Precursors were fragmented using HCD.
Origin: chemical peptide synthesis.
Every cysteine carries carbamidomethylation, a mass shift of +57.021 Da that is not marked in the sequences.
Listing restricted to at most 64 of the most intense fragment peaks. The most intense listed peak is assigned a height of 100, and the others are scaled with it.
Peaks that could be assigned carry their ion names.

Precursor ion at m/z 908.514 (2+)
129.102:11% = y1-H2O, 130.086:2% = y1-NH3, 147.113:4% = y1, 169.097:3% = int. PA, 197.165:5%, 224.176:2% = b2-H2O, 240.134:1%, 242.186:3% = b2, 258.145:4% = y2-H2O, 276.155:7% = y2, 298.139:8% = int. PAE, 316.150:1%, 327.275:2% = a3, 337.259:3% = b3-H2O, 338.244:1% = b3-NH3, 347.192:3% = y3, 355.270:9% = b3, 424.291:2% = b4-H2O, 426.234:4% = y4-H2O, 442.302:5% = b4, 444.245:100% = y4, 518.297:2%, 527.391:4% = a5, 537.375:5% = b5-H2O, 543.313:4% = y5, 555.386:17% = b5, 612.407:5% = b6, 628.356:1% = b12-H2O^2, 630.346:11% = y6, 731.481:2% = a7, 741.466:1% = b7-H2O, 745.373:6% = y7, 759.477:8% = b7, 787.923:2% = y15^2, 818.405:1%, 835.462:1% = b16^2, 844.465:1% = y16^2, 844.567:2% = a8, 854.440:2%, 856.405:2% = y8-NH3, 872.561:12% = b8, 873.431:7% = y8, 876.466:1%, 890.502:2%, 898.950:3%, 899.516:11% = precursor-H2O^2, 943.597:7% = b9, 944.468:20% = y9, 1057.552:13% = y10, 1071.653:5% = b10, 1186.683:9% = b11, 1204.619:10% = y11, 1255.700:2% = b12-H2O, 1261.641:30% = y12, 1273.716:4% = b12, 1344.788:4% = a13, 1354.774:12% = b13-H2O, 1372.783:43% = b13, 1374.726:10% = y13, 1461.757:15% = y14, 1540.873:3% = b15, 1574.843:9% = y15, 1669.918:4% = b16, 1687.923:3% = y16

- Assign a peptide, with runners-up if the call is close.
  KLLSLGFLAQDSVPAEK
Assignment confidence: 99%
Alternatives: none found

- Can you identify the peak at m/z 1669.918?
  The ion b16 gives the peak at m/z 1669.918; it corresponds to the first 16 residues (KLLSLGFLAQDSVPAE), charge 1+.

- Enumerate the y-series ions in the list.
  y1, y2, y3, y4, y5, y6, y7, y8, y9, y10, y11, y12, y13, y14, y15 and y16.

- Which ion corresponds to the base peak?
  The identity of the m/z 444.245 peak is y4: the last 4 residues (PAEK), charge 1+.